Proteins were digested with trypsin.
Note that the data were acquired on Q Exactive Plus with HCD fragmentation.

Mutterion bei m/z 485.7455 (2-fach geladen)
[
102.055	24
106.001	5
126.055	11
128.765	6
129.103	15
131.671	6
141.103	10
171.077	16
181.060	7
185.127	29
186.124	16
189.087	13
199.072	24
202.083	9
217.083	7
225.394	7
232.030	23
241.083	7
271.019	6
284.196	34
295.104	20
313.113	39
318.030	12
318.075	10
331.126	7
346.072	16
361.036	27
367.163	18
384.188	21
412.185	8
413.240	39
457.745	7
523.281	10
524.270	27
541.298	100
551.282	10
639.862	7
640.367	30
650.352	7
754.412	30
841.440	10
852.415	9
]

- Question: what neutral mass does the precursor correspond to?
  Neutral mass = 2 × (m/z − 1.00728) = 969.476 Da.

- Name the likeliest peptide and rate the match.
  ESNVQEVR[Label:13C(6)15N(4)] - secure, 99%

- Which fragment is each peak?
  102.055 (a1); 185.127 (y1); 189.087 (a2); 199.072 (b2-H2O); 202.083 (int(SN)); 217.083 (b2); 284.196 (y2); 313.113 (b3-H2O); 331.126 (b3); 412.185 (b4-H2O); 413.240 (y3); 524.270 (y4-NH3); 541.298 (y4); 640.367 (y5); 754.412 (y6); 841.440 (y7)

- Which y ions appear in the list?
  y1, y2, y3, y4, y5, y6 and y7.

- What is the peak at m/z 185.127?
  The ion y1 gives the peak at m/z 185.127; it corresponds to the last residue (R), charge 1+.

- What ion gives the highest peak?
  The peak at m/z 541.298 is the ion y4, which here means the last 4 residues (QEVR), charge 1+.

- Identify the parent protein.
  Serine/threonine-protein phosphatase 2A catalytic subunit alpha isoform (PPP2CA, P67775), residues 42 to 49; number of other genes with the same peptide: 1.